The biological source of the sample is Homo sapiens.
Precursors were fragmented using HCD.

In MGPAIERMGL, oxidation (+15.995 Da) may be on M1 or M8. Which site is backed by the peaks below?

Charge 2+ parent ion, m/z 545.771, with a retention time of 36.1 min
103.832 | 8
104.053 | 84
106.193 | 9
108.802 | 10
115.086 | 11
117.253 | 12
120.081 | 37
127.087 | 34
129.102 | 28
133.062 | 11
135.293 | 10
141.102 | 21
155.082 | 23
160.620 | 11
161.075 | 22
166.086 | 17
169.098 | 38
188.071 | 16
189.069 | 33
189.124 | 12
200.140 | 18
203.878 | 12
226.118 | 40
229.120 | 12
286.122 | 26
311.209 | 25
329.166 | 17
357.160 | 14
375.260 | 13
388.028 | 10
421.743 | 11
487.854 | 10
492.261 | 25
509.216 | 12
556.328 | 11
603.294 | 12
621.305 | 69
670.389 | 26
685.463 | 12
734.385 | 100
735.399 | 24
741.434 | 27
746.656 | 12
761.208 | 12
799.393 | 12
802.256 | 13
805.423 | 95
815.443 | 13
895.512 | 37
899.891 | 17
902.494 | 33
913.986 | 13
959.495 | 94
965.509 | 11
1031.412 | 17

site: M8 | peptide: MGPAIERM(ox)GL. A fit to y6+ at 734.385, y7+ at 805.423 and y9+ at 959.495 is obtained with M8 and not with M1.

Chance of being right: 99%
Peak identities: 189.124 (y2+), 492.261 (y4+), 621.305 (y5+), 734.385 (y6+), 805.423 (y7+), 959.495 (y9+), 189.069 (b2+), 286.122 (b3+), 357.160 (b4+), 603.294 (y5-H2O+), 670.389 (y6-CH4SO+), 161.075 (a2+), 329.166 (a4+), 127.087 (internal GP-CO), 141.102 (internal PA-CO), 155.082 (internal GP), 169.098 (internal PA), 226.118 (internal GPA), 104.053 (M immonium)